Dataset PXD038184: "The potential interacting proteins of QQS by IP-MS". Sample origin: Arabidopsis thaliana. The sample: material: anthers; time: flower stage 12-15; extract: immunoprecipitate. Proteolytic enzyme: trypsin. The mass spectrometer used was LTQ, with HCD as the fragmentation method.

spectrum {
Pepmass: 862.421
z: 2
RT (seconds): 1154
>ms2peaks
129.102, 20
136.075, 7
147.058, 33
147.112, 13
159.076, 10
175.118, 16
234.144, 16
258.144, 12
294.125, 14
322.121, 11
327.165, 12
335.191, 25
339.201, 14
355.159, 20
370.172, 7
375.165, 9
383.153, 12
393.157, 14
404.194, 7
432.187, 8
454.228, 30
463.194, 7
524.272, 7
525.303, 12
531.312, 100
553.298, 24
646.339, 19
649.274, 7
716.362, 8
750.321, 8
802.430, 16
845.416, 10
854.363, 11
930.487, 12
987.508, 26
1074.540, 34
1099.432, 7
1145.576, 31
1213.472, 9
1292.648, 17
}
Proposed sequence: TGVC(+71.04)FASGGAGVDPVTSK
Chance of being right: 0.90
PTMs: propionamide on C4
Chemical formula: C73H118N20O26S
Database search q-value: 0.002
Neutral mass: 1722.827 Da
Annotation:
  531.312 y(5)
  1074.540 y(12)
  1145.576 y(13)
  987.508 y(11)
  335.191 y(3)
  129.102 y(1)-H2O
  646.339 y(6)
  1292.648 y(14)
  802.430 y(8)
  234.144 y(2)
  294.125 int(C(+71.04)F-CO)
  393.157 int(C(+71.04)FA)
  147.112 y(1)
  258.144 b(3)
  930.487 y(10)
  322.121 int(C(+71.04)F)
  159.076 b(2)
  432.187 b(4)
  404.194 a(4)